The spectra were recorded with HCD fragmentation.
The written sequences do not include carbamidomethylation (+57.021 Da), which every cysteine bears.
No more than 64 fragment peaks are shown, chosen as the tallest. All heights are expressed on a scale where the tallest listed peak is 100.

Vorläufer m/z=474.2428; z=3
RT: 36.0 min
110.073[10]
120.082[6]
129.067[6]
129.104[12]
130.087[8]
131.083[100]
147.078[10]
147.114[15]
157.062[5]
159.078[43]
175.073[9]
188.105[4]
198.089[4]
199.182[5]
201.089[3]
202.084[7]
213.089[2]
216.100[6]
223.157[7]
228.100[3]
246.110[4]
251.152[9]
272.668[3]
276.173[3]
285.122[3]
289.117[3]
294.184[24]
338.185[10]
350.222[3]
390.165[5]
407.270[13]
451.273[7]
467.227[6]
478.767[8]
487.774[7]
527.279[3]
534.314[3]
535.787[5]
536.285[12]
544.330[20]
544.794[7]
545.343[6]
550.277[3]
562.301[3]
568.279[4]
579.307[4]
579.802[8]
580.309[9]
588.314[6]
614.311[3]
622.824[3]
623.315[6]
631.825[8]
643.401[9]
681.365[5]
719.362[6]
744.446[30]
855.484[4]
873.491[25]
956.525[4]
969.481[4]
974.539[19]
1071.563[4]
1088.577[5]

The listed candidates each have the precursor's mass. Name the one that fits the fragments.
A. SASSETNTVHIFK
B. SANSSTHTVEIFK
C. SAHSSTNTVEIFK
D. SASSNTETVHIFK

Which one? D, SASSNTETVHIFK.

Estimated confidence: high
Matched peaks:
y1: 147.114
y2: 294.184
y3: 407.270
y4: 544.330
y4++: 272.668
y5: 643.401
y6: 744.446
y7: 873.491
y8: 974.539
y8++: 487.774
y9: 1088.577
y9++: 544.794
y10++: 588.314
y11++: 631.825
b2: 159.078
b3: 246.110
y1-H2O: 129.104
y1-NH3: 130.087
y2-H2O: 276.173
y7-H2O: 855.484
y8-H2O: 956.525
y8-H2O++: 478.767
y9-NH3: 1071.563
y9-H2O++: 535.787
y9-NH3++: 536.285
y10-H2O++: 579.307
y10-NH3++: 579.802
y11-H2O++: 622.824
y11-NH3++: 623.315
b3-H2O: 228.100
a2: 131.083
internal SS-CO: 147.078
internal SS-H2O: 157.062
internal SS: 175.073
internal NT-CO: 188.105
internal NT-H2O: 198.089
internal SN: 202.084
internal NT: 216.100
internal HI-CO: 223.157
internal HI: 251.152
internal SSN: 289.117
internal TVH: 338.185
internal VHI: 350.222
internal SSNT: 390.165
internal TVHI: 451.273
internal ETVH: 467.227
H immonium: 110.073
F immonium: 120.082
y10-NH3++ M+1: 580.309